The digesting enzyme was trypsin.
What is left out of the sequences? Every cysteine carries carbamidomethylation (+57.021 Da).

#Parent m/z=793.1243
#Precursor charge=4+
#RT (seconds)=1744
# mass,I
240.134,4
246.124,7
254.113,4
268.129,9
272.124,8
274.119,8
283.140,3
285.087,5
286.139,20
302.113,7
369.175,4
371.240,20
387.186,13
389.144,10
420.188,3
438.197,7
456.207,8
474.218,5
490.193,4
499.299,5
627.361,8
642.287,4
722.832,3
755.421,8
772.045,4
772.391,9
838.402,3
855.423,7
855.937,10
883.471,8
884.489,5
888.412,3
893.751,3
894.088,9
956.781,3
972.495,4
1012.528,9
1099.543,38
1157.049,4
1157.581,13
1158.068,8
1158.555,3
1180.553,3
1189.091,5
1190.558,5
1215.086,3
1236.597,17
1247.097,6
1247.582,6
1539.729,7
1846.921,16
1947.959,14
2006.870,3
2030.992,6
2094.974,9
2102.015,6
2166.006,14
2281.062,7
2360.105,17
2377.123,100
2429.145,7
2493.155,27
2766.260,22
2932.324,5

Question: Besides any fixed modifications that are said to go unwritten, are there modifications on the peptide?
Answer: Yes, the peptide is modified: oxidation on M11.

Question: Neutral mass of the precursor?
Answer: Result 3168.468 Da; calc: (m/z − 1.00728) × 4.

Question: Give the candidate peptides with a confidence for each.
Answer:
1. TTTTSWDPNAM[+15.9949]THGITTTHSEQQQQPVR, 99%

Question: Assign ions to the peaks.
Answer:
ion	m/z
internal-SW-CO	246.12
internal-SW	274.12
internal-PNA	283.14
b_3-H2O	286.14
internal-WD	302.11
y_3	371.24
b_4-H2O	387.19
internal-SWD	389.14
b_5-H2O	474.22
internal-TSWD	490.19
y_4	499.30
y_5	627.36
y_6	755.42
y_15^2	855.42
y_7	883.47
y_8	1012.53
y_9	1099.54
y_21-NH3^2	1180.55
y_21^2	1189.09
y_10	1236.60
y_13	1539.73
y_16	1846.92
y_17	1947.96
y_18-CH4SO	2030.99
y_18	2094.97
y_19	2166.01
y_21-NH3	2360.11
y_21	2377.12